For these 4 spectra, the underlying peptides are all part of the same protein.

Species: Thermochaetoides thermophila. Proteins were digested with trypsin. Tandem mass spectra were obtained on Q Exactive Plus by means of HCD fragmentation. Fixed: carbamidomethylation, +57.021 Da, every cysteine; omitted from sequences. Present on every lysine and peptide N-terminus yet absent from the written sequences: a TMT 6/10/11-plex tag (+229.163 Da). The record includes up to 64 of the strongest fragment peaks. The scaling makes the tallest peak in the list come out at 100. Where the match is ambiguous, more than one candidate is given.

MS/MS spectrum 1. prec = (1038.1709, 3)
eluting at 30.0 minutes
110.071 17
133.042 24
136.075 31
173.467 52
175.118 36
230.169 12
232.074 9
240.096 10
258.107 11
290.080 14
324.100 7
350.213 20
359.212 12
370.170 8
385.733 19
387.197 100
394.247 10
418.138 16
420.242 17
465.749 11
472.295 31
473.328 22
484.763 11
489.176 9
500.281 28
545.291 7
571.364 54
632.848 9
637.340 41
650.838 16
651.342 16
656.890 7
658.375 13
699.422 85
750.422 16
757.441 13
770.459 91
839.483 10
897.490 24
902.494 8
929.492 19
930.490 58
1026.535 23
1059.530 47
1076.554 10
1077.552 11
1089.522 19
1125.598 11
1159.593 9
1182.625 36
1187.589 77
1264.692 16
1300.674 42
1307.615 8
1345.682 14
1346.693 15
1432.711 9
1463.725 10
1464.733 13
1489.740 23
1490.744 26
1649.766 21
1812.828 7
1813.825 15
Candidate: EIVQACEQIYCGSYGVEFIHIPDR (prob. 0.99)
Annotation:
110.071 17 "H immonium"
133.042 24 "C(cam) immonium"
136.075 31 "Y immonium"
173.467 52 "?"
175.118 36 "y_1"
230.169 12 "tag ion"
232.074 9 "AC internal"
240.096 10 "EQ-18 internal"
258.107 11 "EQ internal"
290.080 14 "CE internal"
324.100 7 "YC internal"
350.213 20 "?"
359.212 12 "b_1"
370.170 8 "y_3-17"
385.733 19 "?"
387.197 100 "y_3"
394.247 10 "?"
418.138 16 "CEQ internal"
420.242 17 "?"
465.749 11 "?"
472.295 31 "b_2"
473.328 22 "?"
484.763 11 "?"
489.176 9 "QACE internal"
500.281 28 "y_4"
545.291 7 "?"
571.364 54 "b_3"
632.848 9 "?"
637.340 41 "y_5"
650.838 16 "?"
651.342 16 "?"
656.890 7 "?"
658.375 13 "?"
699.422 85 "b_4"
750.422 16 "y_6"
757.441 13 "?"
770.459 91 "b_5"
839.483 10 "?"
897.490 24 "y_7"
902.494 8 "a_6"
929.492 19 "?"
930.490 58 "b_6"
1026.535 23 "y_8"
1059.530 47 "b_7"
1076.554 10 "?"
1077.552 11 "?"
1089.522 19 "?"
1125.598 11 "y_9"
1159.593 9 "a_8"
1182.625 36 "y_10"
1187.589 77 "b_8"
1264.692 16 "?"
1300.674 42 "b_9"
1307.615 8 "?"
1345.682 14 "y_11"
1346.693 15 "y_11 13C"
1432.711 9 "y_12"
1463.725 10 "b_10"
1464.733 13 "b_10 13C"
1489.740 23 "y_13"
1490.744 26 "y_13 13C"
1649.766 21 "y_14"
1812.828 7 "y_15"
1813.825 15 "y_15 13C"

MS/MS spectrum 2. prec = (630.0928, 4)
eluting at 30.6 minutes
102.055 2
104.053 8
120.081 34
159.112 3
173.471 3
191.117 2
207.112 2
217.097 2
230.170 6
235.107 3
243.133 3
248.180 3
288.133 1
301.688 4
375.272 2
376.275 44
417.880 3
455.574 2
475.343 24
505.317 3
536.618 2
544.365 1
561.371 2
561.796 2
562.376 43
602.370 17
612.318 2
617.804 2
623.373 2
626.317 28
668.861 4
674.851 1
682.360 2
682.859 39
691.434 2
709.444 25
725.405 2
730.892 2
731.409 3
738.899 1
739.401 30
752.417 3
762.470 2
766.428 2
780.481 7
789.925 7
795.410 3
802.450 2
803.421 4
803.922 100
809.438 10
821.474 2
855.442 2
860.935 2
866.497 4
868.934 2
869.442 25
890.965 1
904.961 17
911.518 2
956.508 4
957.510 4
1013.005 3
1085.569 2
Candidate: NHVREEQELLEMAFSVK (prob. 0.99)
Annotation:
102.055 2 "E immonium"
104.053 8 "M immonium"
120.081 34 "F immonium"
159.112 3 "?"
173.471 3 "?"
191.117 2 "?"
207.112 2 "FS-28 internal"
217.097 2 "FS-18 internal"
230.170 6 "tag ion"
235.107 3 "FS internal"
243.133 3 "EL internal"
248.180 3 "?"
288.133 1 "?"
301.688 4 "?"
375.272 2 "?"
376.275 44 "y_1"
417.880 3 "b_8^3+"
455.574 2 "b_9^3+"
475.343 24 "y_2"
505.317 3 "?"
536.618 2 "?"
544.365 1 "y_3-18"
561.371 2 "?"
561.796 2 "b_7^2+"
562.376 43 "y_3"
602.370 17 "?"
612.318 2 "?"
617.804 2 "b_8-17^2+"
623.373 2 "?"
626.317 28 "b_8^2+"
668.861 4 "?"
674.851 1 "?"
682.360 2 "?"
682.859 39 "b_9^2+"
691.434 2 "y_4-18"
709.444 25 "y_4"
725.405 2 "?"
730.892 2 "b_10-17^2+"
731.409 3 "?"
738.899 1 "?"
739.401 30 "b_10^2+"
752.417 3 "?"
762.470 2 "y_5-18"
766.428 2 "?"
780.481 7 "y_5"
789.925 7 "?"
795.410 3 "b_11-17^2+"
802.450 2 "?"
803.421 4 "?"
803.922 100 "b_11^2+"
809.438 10 "?"
821.474 2 "?"
855.442 2 "?"
860.935 2 "b_12-17^2+"
866.497 4 "?"
868.934 2 "?"
869.442 25 "b_12^2+"
890.965 1 "?"
904.961 17 "b_13^2+"
911.518 2 "y_6"
956.508 4 "?"
957.510 4 "?"
1013.005 3 "b_15-18^2+"
1085.569 2 "?"
Probably co-isolated: VFFEGFQAEPEK (3+, m/z 629.34): 505.317 y_2, 602.370 y_3, 623.373 b_3, 731.409 y_4, 752.417 b_4, 802.450 y_5, 809.438 b_5, 956.508 b_6

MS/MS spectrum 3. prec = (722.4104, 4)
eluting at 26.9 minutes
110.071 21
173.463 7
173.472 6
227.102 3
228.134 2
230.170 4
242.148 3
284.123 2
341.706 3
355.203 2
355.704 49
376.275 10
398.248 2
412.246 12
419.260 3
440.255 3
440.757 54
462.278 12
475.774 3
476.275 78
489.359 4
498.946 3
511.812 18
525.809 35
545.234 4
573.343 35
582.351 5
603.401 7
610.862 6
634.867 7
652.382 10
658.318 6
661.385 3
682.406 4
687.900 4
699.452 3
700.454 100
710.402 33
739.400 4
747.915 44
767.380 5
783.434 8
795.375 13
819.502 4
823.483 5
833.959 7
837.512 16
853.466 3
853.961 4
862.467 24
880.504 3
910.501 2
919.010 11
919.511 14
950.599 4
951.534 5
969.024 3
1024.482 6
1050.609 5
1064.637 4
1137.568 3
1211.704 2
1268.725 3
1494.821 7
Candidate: TLEHIGAVIGTAPEGFNLHPNLK (prob. 0.99)
Annotation:
110.071 21 "H immonium"
173.463 7 "?"
173.472 6 "?"
227.102 3 "PE internal"
228.134 2 "NL internal"
230.170 4 "tag ion"
242.148 3 "IGA internal"
284.123 2 "PEG internal"
341.706 3 "?"
355.203 2 "?"
355.704 49 "b_4^2+"
376.275 10 "y_1"
398.248 2 "?"
412.246 12 "b_5^2+"
419.260 3 "y_5^2+"
440.255 3 "?"
440.757 54 "b_6^2+"
462.278 12 "?"
475.774 3 "?"
476.275 78 "b_7^2+"
489.359 4 "y_2"
498.946 3 "y_11^3+"
511.812 18 "?"
525.809 35 "b_8^2+"
545.234 4 "PEGFN internal"
573.343 35 "b_3"
582.351 5 "b_9^2+"
603.401 7 "y_3"
610.862 6 "b_10^2+"
634.867 7 "y_9^2+"
652.382 10 "b_11-18^2+"
658.318 6 "PEGFNL internal"
661.385 3 "b_11^2+"
682.406 4 "a_4"
687.900 4 "b_12-18^2+"
699.452 3 "?"
700.454 100 "y_4"
710.402 33 "b_4"
739.400 4 "y_11-17^2+"
747.915 44 "y_11^2+"
767.380 5 "?"
783.434 8 "y_12^2+"
795.375 13 "?"
819.502 4 "?"
823.483 5 "b_5"
833.959 7 "y_13^2+"
837.512 16 "y_5"
853.466 3 "y_14-18^2+"
853.961 4 "y_14-17^2+"
862.467 24 "y_14^2+"
880.504 3 "b_6"
910.501 2 "y_15-17^2+"
919.010 11 "y_15^2+"
919.511 14 "y_15^2+ 13C"
950.599 4 "y_6"
951.534 5 "?"
969.024 3 "b_17^2+"
1024.482 6 "?"
1050.609 5 "b_8"
1064.637 4 "y_7"
1137.568 3 "?"
1211.704 2 "y_8"
1268.725 3 "y_9"
1494.821 7 "y_11"

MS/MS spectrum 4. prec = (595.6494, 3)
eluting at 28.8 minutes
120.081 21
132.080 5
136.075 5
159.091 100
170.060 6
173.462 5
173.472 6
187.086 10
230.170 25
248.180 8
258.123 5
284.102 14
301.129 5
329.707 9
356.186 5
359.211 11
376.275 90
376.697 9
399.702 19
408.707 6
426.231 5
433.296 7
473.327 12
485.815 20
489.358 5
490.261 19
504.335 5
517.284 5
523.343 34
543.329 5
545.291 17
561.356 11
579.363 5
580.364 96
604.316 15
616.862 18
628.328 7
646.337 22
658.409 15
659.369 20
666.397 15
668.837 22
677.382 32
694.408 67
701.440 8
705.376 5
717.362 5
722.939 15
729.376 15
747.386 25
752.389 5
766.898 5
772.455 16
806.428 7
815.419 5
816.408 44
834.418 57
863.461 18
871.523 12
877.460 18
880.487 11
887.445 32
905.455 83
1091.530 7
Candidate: EWTTSAWNGFK (prob. 0.99)
Annotation:
120.081 21 "F immonium"
132.080 5 "?"
136.075 5 "?"
159.091 100 "W immonium"
170.060 6 "?"
173.462 5 "?"
173.472 6 "?"
187.086 10 "?"
230.170 25 "tag ion"
248.180 8 "?"
258.123 5 "AW internal"
284.102 14 "?"
301.129 5 "WN internal"
329.707 9 "?"
356.186 5 "?"
359.211 11 "b_1"
376.275 90 "y_1"
376.697 9 "?"
399.702 19 "?"
408.707 6 "?"
426.231 5 "?"
433.296 7 "?"
473.327 12 "?"
485.815 20 "?"
489.358 5 "?"
490.261 19 "?"
504.335 5 "?"
517.284 5 "?"
523.343 34 "y_2"
543.329 5 "?"
545.291 17 "b_2"
561.356 11 "?"
579.363 5 "?"
580.364 96 "y_3"
604.316 15 "?"
616.862 18 "?"
628.328 7 "b_3-18"
646.337 22 "b_3"
658.409 15 "?"
659.369 20 "?"
666.397 15 "?"
668.837 22 "?"
677.382 32 "y_4-17"
694.408 67 "y_4"
701.440 8 "?"
705.376 5 "?"
717.362 5 "?"
722.939 15 "?"
729.376 15 "b_4-18"
747.386 25 "b_4"
752.389 5 "?"
766.898 5 "?"
772.455 16 "?"
806.428 7 "a_5"
815.419 5 "?"
816.408 44 "b_5-18"
834.418 57 "b_5"
863.461 18 "y_5-17"
871.523 12 "?"
877.460 18 "a_6"
880.487 11 "y_5"
887.445 32 "b_6-18"
905.455 83 "b_6"
1091.530 7 "b_7"

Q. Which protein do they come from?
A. 2-oxoglutarate dehydrogenase, mitochondrial (CTHT_0001270, G0RZ09, Chaetomium thermophilum).

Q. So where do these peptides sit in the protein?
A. EIVQACEQIYCGSYGVEFIHIPDR (219-242), EWTTSAWNGFK (596-606), TLEHIGAVIGTAPEGFNLHPNLK (627-649), NHVREEQELLEMAFSVK (1019-1035).

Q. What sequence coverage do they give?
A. covered=75; length=1042 residues; coverage=7%